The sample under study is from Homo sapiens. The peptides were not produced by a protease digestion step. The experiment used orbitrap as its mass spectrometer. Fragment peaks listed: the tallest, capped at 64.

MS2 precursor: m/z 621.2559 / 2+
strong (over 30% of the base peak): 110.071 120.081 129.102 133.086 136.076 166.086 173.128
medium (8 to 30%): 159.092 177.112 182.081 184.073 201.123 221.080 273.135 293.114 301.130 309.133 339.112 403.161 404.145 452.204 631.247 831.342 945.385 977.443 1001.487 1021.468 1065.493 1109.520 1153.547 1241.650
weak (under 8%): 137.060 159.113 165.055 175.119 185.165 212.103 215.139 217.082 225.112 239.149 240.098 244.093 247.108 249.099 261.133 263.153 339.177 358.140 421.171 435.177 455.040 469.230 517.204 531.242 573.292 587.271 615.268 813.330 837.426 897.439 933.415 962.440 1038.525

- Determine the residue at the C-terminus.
  Phenylalanine, i.e. F.

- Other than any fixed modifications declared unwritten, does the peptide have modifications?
  No, none.

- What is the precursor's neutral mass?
  Neutral mass = 2 × (m/z − 1.00728) = 1240.497 Da.

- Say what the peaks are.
  110.071 (imm H), 120.081 (imm F), 136.076 (imm Y), 159.092 (imm W), 166.086 (y1), 435.177 (b3-NH3), 452.204 (b3), 517.204 (int. HYSE), 587.271 (a4), 615.268 (b4), 813.330 (b6-H2O), 831.342 (b6), 945.385 (b7)

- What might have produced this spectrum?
  WQHYSENMF
Confidence: 0.99

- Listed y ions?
  y1.

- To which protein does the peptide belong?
  Threonine--tRNA ligase 2, cytoplasmic (TARS3, A2RTX5), residues 468 to 476; it is shared, with other genes numbering 1.

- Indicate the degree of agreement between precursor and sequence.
  Computed m/z 621.2558, giving +0.1 ppm error.

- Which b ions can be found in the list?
  b3, b4, b6 and b7.